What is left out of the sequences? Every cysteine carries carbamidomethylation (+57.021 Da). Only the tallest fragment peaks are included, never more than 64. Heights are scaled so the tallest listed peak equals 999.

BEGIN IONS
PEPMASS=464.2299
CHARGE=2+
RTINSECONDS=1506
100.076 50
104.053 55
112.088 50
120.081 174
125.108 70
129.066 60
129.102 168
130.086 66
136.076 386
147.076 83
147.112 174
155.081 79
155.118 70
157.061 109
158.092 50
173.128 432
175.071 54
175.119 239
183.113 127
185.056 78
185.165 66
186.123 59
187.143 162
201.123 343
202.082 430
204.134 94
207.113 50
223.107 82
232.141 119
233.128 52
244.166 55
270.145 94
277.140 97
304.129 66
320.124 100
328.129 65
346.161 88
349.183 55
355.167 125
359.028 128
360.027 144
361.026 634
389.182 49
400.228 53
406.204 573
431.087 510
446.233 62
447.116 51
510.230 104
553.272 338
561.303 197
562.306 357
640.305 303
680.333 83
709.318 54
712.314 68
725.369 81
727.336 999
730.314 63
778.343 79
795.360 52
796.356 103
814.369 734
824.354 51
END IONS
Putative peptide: LSSSFGSSR (near certain)
Explained intensity: 48%; Bonds covered: 7 of 8; Protein match: HTH La-type RNA-binding domain-containing protein (AXG93_3932s1120, A0A176VHF9); Organism: Marchantia polymorpha; Precursor neutral mass: 926.445 Da
Peak annotations: 112.088 [immonium R-NH3]; 120.081 [immonium F]; 147.076 [SS-CO internal]; 157.061 [SS-H2O internal]; 158.092 [y1-NH3]; 173.128 [a2]; 175.071 [SS internal]; 175.119 [y1]; 183.113 [b2-H2O]; 201.123 [b2]; 270.145 [b3-H2O]; 277.140 [y5++]; 349.183 [y3]; 355.167 [y7-H2O++]; 389.182 [y4-NH3]; 406.204 [y4]; 553.272 [y5]; 640.305 [y6]; 727.336 [y7]; 796.356 [y8-H2O]; 814.369 [y8]

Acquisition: Source species: Marchantia polymorpha. The sample: run type: fraction series; material: thallus with rhizoids; pooled conditions: Tak-1, Tak-2, Mpfer-1, Mpmri-1; extract: strong cation exchange fractionation; fraction: SCX fraction 5. The proteins had been digested by trypsin. Peptides were fragmented with HCD and the spectra were recorded on Q Exactive Plus.